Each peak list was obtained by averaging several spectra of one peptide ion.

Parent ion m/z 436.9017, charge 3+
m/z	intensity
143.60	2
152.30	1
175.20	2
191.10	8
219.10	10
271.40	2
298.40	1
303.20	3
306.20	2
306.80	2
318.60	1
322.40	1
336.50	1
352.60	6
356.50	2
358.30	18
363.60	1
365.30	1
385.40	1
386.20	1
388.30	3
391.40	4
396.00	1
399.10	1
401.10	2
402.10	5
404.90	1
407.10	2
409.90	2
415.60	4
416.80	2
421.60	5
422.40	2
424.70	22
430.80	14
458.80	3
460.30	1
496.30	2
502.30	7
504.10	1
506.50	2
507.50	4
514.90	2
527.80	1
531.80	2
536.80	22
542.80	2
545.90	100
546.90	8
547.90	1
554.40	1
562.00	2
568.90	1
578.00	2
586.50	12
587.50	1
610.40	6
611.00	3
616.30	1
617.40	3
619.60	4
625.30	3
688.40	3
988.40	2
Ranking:
* AFSSLVAQSDKR 0.99
Formula: C56H93N17O19; Calculated mass: 1307.6834 Da; Species: Schizosaccharomyces pombe; Residues whose order the peaks leave open: L5-V6, A7-K11
Annotation: 545.90 is y10(2+) | 536.80 is y10-H2O(2+) | 358.30 is y10-H2O(3+) | 430.80 is prec-H2O(3+) | 219.10 is b2 | 191.10 is a2 | 502.30 is y9(2+) | 610.40 is y11-H2O(2+) | 352.60 is y6(2+) | 619.60 is y11(2+) | 458.80 is y8(2+) | 175.20 is y1

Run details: This one is from Schizosaccharomyces pombe. The technique used to fragment the peptides was CID. Low-resolution MS/MS; allow 0.5 m/z on fragment masses.